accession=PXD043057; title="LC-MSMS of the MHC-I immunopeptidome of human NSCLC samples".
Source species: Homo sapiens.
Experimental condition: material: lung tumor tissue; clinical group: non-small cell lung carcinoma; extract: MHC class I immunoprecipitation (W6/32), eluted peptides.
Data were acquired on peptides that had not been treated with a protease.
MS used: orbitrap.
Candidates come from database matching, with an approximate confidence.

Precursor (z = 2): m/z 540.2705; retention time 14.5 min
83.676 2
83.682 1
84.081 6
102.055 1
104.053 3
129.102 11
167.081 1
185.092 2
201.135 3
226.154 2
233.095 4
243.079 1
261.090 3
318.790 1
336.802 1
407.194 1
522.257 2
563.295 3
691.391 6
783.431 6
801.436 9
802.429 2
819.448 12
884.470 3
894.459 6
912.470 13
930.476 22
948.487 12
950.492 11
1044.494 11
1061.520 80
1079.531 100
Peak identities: precursor (1079.531) | b7 (930.476) | b7-H2O (912.470) | y6 (819.448) | y7 (950.492) | b6 (801.436) | b6-H2O (783.431) | imm. K-NH3 (84.081) | y5 (691.391) | a2 (233.095) | y4 (563.295) | b2 (261.090) | imm. M (104.053) | y6-NH3 (802.429) | y3 (407.194) | b2-H2O (243.079) | a1 (102.055)
Putative IDs:
1. EMQKRKEM (confidence 99%)
PTMs: none | Chemical formula: C43H78N14O14S2 | Mass error: +0.1 ppm | Share of listed intensity explained: 60% | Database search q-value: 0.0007 | From protein: Splicing factor, proline- and glutamine-rich (SFPQ, P23246) | Location: 556-563 | Observed mass: 1078.526 Da | Stretches of unproven order: none